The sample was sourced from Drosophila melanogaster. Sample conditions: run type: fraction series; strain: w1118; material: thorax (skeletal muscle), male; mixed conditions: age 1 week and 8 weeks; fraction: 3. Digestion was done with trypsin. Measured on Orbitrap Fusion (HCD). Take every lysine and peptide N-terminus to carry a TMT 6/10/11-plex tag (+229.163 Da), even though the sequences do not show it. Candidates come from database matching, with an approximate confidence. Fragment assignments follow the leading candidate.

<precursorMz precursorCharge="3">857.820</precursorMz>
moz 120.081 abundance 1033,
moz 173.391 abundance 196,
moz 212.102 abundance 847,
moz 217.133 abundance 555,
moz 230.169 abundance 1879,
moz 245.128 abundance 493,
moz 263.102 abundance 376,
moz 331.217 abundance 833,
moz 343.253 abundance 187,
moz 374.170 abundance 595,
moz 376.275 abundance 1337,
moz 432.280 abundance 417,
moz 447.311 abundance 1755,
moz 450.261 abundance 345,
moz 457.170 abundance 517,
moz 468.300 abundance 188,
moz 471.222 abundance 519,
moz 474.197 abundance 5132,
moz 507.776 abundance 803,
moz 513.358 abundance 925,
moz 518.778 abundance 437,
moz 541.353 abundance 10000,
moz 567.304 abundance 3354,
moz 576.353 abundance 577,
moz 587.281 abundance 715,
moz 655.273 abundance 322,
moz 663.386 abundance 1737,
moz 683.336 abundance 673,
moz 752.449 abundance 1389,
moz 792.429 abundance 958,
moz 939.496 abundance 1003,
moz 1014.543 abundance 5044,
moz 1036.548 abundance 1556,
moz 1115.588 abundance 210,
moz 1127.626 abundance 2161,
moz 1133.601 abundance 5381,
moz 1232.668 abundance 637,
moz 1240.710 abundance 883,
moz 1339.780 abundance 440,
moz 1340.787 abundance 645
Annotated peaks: [(376.275, "y(1)"), (447.311, "y(2)"), (576.353, "y(3)"), (663.386, "y(4)"), (792.429, "y(5)"), (939.496, "y(6)"), (1036.548, "y(7)"), (518.778, "y(7)(2+)"), (1133.601, "y(8)"), (567.304, "y(8)(2+)"), (1232.668, "y(9)"), (331.217, "b(1)"), (541.353, "b(3)"), (752.449, "b(5)"), (1014.543, "b(7)"), (1127.626, "b(8)"), (1240.710, "b(9)"), (1339.780, "b(10)"), (1115.588, "y(8)-18"), (513.358, "a(3)"), (212.102, "internal PN"), (217.133, "internal PF-28"), (245.128, "internal PF"), (263.102, "internal FD"), (374.170, "internal PFE"), (471.222, "internal PPFE"), (474.197, "internal PNFD"), (587.281, "internal PNFDL"), (120.081, "F immonium"), (230.169, "cleaved tag"), (1340.787, "b(10) isotope")]
Peptide: TPIPNFDLLVVPPFESEAK [confident]
Modified residues: only the fixed ones; Molecular formula: C116[13C]8H193N23[15N]2O33; Calculated mass: 2570.4402 Da; Bond coverage: 15 of 18; From protein: non-specific serine/threonine protein kinase (Nak, Q9U485); Taxon: Drosophila melanogaster; Neutral mass: 2570.438 Da; Residues whose order the peaks leave open: P2-I3, P4-N5, F6-D7